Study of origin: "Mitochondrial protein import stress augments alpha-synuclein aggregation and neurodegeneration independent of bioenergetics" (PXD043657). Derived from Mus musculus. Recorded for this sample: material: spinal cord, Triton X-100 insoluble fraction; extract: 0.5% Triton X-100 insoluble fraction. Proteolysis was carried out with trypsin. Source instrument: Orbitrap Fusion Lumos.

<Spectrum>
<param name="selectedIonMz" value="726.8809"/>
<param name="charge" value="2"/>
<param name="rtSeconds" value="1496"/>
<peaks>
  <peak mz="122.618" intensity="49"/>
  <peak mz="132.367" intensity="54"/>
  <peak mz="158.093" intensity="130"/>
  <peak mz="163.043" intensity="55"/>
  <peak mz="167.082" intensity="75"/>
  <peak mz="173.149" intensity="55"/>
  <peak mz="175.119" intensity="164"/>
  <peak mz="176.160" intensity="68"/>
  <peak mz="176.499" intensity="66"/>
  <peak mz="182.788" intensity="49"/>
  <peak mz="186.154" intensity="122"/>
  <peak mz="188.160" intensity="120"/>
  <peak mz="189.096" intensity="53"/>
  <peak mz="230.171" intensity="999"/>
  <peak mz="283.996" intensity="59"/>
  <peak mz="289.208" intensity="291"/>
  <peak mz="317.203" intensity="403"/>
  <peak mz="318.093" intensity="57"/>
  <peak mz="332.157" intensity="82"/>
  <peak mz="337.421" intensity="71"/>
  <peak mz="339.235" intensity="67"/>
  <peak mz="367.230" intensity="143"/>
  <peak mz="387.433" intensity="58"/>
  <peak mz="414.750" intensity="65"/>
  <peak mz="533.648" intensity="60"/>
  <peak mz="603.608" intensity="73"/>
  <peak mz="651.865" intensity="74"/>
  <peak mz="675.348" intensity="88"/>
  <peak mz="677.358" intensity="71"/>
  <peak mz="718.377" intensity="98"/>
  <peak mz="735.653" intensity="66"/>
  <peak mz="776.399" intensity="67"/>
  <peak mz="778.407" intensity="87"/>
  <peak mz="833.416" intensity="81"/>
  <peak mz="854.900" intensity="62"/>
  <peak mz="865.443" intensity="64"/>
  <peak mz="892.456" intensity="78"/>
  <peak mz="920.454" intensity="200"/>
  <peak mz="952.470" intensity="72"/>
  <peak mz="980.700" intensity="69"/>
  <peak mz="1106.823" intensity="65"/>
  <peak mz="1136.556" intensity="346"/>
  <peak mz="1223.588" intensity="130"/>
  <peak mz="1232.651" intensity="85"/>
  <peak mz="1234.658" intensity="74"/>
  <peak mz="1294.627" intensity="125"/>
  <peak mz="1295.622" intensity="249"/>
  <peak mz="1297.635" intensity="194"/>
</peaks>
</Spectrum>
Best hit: [TMT6plex]-SPSSSTGSIASSR
Match confidence: 99%
PTMs: a TMT 6/10/11-plex tag on the N-terminus
Chemical formula: C55[13C]4H102N17[15N]O24
Calculated monoisotopic mass: 1451.7419 Da
Mass error: +3.7 ppm
Organism: Mus musculus
Measured neutral mass: 1451.747 Da
Ions assigned: 158.093 [y1-NH3]; 175.119 [y1]; 230.171 [cleaved tag]; 289.208 [a1]; 317.203 [b1]; 332.157 [y3-NH3]; 675.348 [b5]; 677.358 [y7]; 776.399 [b6]; 778.407 [y8]; 833.416 [b7]; 865.443 [y9]; 892.456 [a8]; 920.454 [b8]; 952.470 [y10]; 1136.556 [y12]